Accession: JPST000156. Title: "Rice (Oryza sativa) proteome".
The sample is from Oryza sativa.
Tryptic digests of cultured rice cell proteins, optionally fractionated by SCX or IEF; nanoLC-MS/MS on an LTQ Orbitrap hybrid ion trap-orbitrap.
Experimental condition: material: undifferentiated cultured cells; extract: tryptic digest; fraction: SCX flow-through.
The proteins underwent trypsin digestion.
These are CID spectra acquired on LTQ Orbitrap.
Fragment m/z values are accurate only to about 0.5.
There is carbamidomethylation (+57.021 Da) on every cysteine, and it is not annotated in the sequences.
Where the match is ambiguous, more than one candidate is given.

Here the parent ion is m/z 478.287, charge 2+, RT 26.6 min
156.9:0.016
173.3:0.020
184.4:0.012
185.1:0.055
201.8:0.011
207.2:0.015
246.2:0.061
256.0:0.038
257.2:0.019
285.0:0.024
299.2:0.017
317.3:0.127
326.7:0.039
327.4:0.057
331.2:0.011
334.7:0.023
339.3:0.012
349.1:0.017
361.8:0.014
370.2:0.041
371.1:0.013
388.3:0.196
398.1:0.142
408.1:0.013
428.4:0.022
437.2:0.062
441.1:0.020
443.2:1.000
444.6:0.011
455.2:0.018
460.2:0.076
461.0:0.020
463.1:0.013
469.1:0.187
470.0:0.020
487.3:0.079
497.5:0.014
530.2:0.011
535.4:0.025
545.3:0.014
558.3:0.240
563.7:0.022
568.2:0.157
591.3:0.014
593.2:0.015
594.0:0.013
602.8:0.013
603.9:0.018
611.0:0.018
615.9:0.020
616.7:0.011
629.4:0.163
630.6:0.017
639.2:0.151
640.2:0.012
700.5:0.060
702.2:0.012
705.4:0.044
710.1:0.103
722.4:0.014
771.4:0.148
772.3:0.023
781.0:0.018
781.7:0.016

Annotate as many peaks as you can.
  246.2 y2
  317.3 y3
  388.3 y4
  487.3 y5
  558.3 y6
  629.4 y7
  700.5 y8
  771.4 y9
  185.1 b2
  256.0 b3
  398.1 b5
  568.2 b7
  639.2 b8
  640.2 b8 iso1
  772.3 y9 iso1

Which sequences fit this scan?
LAAAAAVAAAR
Conf.: 99%
Alternative assignments: none in contention

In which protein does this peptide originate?
Os01g0139200 protein (Os01g0139200, A0A9K3Y8D8), residues 247 to 257.

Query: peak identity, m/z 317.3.
m/z: 317.3 | Ion: y3 | Description: the last 3 residues (AAR), charge 1+